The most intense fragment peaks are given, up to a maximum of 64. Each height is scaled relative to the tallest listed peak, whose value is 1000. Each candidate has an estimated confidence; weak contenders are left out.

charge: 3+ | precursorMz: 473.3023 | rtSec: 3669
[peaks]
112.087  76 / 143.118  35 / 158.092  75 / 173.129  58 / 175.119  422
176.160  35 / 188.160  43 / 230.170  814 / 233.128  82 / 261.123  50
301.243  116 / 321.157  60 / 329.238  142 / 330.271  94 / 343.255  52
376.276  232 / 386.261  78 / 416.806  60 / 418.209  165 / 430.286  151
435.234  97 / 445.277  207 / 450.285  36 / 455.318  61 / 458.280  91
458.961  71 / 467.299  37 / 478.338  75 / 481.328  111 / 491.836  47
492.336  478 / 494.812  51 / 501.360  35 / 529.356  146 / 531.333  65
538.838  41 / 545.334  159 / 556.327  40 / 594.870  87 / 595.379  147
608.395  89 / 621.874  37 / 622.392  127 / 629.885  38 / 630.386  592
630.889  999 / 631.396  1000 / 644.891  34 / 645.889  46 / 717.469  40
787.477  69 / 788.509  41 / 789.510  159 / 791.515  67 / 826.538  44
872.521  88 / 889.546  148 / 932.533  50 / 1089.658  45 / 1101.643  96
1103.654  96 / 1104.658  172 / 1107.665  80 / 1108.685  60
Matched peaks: immonium R-NH3 at 112.09, y1-NH3 at 158.09, y1 at 175.12, cleaved tag at 230.17, a1 at 301.24, y2-NH3 at 321.16, b1 at 329.24, y3-NH3 at 418.21, b2 at 430.29, y3 at 435.23, y5 2+ at 445.28, p-H2O 3+ at 467.30, b5 2+ at 492.34, y6 2+ at 494.81, a3 at 501.36, b3 at 529.36, y7 2+ at 545.33, b4-H2O at 608.40, b7 2+ at 622.39, y5-NH3 at 872.52, y5 at 889.55, y7 at 1089.66
Best match: (tmt)-VTVPK(tmt)PYR
Chance of being right: 99%
Modified residues: a TMT 6/10/11-plex tag on the N-terminus and a TMT 6/10/11-plex tag on K5
Formula: C61[13C]8H114N14[15N]2O15
Monoisotopic mass: 1416.8859 Da
Mass error: -0.6 ppm
Measured neutral mass: 1416.885 Da
Order not shown by the fragments: P4-K5, P6-Y7

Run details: Species: Synechococcus elongatus PCC 7942 = FACHB-805. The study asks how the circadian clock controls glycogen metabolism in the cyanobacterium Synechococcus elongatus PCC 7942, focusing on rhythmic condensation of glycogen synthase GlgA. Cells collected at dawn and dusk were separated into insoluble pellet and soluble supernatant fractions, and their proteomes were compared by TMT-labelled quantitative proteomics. Sample details: strain: PCC 7942; time: dusk; extract: insoluble pellet fraction. Digested with trypsin. How were the spectra acquired? On Orbitrap Fusion Lumos, using HCD.